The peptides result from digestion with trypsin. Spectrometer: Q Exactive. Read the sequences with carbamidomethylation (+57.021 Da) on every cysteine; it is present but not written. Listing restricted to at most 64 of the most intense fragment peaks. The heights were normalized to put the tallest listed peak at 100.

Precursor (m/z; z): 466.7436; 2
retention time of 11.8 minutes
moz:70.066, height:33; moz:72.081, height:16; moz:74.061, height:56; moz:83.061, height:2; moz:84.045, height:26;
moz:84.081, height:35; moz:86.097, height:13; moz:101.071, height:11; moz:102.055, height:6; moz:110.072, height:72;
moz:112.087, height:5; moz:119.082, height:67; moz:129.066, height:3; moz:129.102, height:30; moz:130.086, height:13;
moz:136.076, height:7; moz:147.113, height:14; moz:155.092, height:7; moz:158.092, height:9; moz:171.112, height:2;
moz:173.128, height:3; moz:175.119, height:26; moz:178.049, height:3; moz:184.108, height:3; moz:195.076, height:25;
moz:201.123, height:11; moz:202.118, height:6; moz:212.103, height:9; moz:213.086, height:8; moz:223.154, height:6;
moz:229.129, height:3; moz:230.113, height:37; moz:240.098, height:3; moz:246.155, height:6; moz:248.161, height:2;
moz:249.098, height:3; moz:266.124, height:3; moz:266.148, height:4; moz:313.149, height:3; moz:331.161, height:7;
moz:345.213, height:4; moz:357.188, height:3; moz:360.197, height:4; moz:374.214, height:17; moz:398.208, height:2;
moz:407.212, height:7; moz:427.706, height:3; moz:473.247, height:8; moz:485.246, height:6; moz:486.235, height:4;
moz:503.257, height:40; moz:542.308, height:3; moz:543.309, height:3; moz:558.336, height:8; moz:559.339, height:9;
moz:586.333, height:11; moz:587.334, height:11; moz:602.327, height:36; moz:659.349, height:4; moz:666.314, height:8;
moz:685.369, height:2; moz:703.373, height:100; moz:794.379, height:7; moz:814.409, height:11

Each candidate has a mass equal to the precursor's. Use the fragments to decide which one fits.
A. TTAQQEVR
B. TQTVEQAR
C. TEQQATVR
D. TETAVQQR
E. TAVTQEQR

Option: B; peptide: TQTVEQAR.

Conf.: very strong, 99%
Ions assigned: y6 at 703.37, a1 at 74.06, y4 at 503.26, b2 at 230.11, y5 at 602.33, y1 at 175.12, immonium E-H2O at 84.05, y3 at 374.21, immonium V at 72.08, immonium Q at 101.07, TV internal at 201.12, y7-NH3 at 814.41, y1-NH3 at 158.09, b2-H2O at 212.10, b2-NH3 at 213.09, y7-H2O(2+) at 407.21, b3 at 331.16, a2 at 202.12, y4-H2O at 485.25, y2 at 246.16, immonium E at 102.06, immonium R-NH3 at 112.09, y4-NH3 at 486.24, b3-H2O at 313.15, TV-CO internal at 173.13, y3-NH3 at 357.19, y2-NH3 at 229.13, y6-H2O at 685.37